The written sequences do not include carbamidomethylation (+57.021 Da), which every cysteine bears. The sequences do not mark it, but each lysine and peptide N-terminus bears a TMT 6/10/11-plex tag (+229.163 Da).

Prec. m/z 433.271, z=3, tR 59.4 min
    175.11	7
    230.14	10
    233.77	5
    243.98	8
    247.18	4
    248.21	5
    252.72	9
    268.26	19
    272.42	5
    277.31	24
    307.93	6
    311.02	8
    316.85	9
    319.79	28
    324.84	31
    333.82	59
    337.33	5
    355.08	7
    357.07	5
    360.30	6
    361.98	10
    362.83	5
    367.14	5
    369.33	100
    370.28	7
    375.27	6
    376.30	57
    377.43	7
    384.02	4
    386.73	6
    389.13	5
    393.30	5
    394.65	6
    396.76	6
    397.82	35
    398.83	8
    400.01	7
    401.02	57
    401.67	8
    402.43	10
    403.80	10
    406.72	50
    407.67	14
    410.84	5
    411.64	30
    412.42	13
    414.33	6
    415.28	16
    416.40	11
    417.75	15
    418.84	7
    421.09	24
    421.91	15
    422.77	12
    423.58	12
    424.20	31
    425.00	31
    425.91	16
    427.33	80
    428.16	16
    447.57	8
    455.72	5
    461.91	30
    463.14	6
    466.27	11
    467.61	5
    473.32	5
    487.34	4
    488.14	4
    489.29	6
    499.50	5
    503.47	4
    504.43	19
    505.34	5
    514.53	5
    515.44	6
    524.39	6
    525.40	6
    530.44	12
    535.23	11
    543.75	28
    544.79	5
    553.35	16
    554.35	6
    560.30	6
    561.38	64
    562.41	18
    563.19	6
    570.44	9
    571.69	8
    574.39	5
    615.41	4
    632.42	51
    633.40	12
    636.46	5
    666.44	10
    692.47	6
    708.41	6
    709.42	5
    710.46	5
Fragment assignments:
y2++: 252.72
b3++: 277.31
y4++: 316.85
b4-H2O++: 324.84
b4++: 333.82
b5++: 369.33
y1+: 376.30
y1+ M+1: 377.43
b6++: 397.82
p-H2O+++: 427.33
b7++: 461.91
b2+: 466.27
y2+: 504.43
y2+ M+1: 505.34
b3+: 553.35
b3+ M+1: 554.35
y3+: 561.38
y3+ M+1: 562.41
y4+: 632.42
y4+ M+1: 633.40
b4+: 666.44
Match: VHSLAGQK
Posterior probability: 99%
Molecular formula: C52[13C]8H102N14[15N]2O15 | Theoretical neutral mass: 1296.7920 Da | Share of listed intensity explained: 44% | Cleavages seen: 6 of 7 | Protein match: Partitioning defective 3 homolog B (PARD3B, Q8TEW8) | Precursor neutral mass: 1296.791 Da | Stretches of unproven order: V1-H2

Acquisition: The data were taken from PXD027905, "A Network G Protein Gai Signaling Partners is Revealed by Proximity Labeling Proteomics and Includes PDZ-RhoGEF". The sample is from Homo sapiens. enzyme=trypsin. Note that the data were acquired on Orbitrap Fusion with CID fragmentation. Expect fragment mass errors of up to 0.5 m/z.